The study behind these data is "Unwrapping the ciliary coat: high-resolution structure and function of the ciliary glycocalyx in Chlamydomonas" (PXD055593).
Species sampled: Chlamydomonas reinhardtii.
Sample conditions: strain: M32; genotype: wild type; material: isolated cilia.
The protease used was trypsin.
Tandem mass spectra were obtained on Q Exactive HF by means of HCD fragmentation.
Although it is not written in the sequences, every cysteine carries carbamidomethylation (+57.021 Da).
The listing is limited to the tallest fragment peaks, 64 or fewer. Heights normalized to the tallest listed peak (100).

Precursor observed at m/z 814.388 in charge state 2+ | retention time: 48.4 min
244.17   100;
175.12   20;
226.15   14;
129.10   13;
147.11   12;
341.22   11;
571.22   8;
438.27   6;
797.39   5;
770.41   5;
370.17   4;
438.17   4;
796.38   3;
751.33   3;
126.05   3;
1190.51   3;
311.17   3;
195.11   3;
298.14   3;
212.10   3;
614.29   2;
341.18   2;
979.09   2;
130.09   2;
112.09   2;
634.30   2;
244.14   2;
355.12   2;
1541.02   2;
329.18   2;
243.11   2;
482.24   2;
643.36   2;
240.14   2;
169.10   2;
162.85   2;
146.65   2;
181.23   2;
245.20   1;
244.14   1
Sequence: PGPSSAHGSDPEAPPPK
Certainty: 75%
Other contenders: none
Marked peaks: y1-H2O (129.10); y1-NH3 (130.09); y1 (147.11); internal AP (169.10); internal PP (195.11); y2-H2O (226.15); y2 (244.17); internal PEA (298.14); y3 (341.22); y4 (438.27); b7 (634.30); b13 (1190.51)